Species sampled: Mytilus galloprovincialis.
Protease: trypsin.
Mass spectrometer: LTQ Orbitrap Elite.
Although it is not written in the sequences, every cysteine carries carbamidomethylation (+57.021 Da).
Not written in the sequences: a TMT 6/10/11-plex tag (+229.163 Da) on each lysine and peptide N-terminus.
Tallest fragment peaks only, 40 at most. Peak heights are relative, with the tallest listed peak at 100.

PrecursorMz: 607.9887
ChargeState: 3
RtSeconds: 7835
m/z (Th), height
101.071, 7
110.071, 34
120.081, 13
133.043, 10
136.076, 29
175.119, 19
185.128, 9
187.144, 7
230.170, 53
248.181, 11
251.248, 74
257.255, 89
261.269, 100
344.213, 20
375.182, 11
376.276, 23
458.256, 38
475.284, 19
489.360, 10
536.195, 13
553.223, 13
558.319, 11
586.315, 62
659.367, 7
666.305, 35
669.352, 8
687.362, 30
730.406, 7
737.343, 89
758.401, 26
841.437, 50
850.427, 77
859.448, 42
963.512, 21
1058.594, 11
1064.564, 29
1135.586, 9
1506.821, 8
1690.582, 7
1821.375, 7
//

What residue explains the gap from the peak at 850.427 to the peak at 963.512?
A residue mass of 113.084, that of leucine or isoleucine (L/I), matches the observed gap of 113.085.

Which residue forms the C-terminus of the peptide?
R, that is, arginine.

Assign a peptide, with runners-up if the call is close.
- GGNQTATIIALCSMR - 0.99

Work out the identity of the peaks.
737.34 → y6
850.43 → y7
586.32 → b4
230.17 → tag ion
841.44 → b7-H2O
859.45 → b7
458.26 → b3
666.31 → y5
687.36 → b5
1064.56 → y9
758.40 → b6
963.51 → y8
344.21 → b2
175.12 → y1
536.20 → y4-NH3
553.22 → y4
558.32 → a4
375.18 → y3-H2O
133.04 → imm. C(cam)
185.13 → IA internal
1135.59 → y10
669.35 → b5-H2O
659.37 → a5
101.07 → imm. Q
730.41 → a6

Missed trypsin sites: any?
No, none.

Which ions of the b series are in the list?
b2, b3, b4, b5, b6 and b7.

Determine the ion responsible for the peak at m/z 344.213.
m/z 344.213 is identified as b2, representing the first 2 residues (GG), charge 1+.

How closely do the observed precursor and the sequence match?
Theoretical m/z = 607.9886, thus error = +0.2 ppm.